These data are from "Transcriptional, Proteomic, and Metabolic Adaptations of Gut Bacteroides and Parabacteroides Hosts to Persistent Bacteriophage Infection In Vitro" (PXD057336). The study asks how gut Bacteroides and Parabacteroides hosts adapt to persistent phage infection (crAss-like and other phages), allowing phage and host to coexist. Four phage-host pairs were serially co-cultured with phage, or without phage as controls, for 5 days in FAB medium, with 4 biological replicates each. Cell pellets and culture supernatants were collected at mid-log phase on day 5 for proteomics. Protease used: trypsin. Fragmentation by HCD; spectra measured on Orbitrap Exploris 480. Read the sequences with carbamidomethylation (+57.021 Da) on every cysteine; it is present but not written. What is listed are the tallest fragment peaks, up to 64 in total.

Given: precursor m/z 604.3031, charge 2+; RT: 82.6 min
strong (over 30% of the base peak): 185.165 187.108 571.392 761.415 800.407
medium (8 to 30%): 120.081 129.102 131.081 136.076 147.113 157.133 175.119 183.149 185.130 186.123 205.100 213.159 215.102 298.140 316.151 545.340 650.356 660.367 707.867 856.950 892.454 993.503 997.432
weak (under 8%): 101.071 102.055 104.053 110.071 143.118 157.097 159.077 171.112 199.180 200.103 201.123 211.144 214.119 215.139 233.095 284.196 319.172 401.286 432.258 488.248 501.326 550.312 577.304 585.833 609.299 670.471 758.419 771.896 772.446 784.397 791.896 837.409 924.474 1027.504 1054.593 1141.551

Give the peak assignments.
y1 175.119
y3 319.172
y4 432.258
y5 545.340
y6 660.367
y7 761.415
y8 892.454
y9 993.503
b2 215.102
b3 316.151
y9-H2O++ 488.248
b3-H2O 298.140
a2 187.108
Imm-M 104.053

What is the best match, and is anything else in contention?
DVTMTDLISGR - 0.99

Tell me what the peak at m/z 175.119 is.
The signal at m/z 175.119 is annotated y1: the last residue (R), charge 1+.

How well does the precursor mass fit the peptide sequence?
The theoretical value, m/z 604.3030, yields a relative error of +0.2 ppm.